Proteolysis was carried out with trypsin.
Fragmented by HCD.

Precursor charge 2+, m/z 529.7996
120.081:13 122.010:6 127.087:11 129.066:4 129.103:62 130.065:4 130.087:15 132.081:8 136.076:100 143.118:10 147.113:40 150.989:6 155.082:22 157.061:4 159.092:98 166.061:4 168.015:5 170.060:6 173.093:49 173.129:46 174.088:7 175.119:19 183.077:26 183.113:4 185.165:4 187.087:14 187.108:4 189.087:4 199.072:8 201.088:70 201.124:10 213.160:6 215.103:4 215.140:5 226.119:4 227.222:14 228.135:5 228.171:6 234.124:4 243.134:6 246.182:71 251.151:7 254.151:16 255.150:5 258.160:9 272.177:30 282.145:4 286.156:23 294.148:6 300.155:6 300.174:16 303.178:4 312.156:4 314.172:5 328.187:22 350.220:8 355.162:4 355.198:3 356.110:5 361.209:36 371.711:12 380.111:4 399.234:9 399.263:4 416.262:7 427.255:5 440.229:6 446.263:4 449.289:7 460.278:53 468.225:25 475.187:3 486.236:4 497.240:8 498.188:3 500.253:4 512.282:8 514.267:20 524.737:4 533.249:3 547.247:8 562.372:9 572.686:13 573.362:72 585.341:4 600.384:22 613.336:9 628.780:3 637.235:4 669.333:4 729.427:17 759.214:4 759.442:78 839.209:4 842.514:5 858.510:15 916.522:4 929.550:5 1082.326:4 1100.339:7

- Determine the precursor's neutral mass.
  Subtract 1.00728 from the m/z and multiply the result by 2: 1057.585 Da.

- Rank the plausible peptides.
  EAVWIVDVK
Match probability: 99%

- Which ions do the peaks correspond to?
  129.10	y_1-18
130.09	y_1-17
147.11	y_1
159.09	W immonium
173.09	a_2
183.08	b_2-18
185.17	int. IV-28
187.11	int. VD-28
201.09	b_2
213.16	int. IV
215.10	int. VD
228.17	y_2-18
246.18	y_2
258.16	int. VW-28
272.18	int. WI-28
282.15	b_3-18
286.16	int. VW
300.16	b_3
300.17	int. WI
314.17	int. VDV
328.19	int. IVD
361.21	y_3
371.71	y_6-17^2
427.26	int. IVDV
460.28	y_4
468.23	b_4-18
486.24	b_4
514.27	int. WIVD
573.36	y_5
759.44	y_6
858.51	y_7
929.55	y_8

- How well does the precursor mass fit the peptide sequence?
  The theoretical value, m/z 529.7977, yields a relative error of +3.6 ppm.

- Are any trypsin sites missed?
  Zero missed sites.

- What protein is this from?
  Sterol carrier protein 2b (scp2b, Q5XJS3), residues 66 to 74.

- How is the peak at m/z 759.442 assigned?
  mz=759.442; ion=y_6; description=the last 6 residues (WIVDVK), charge 1+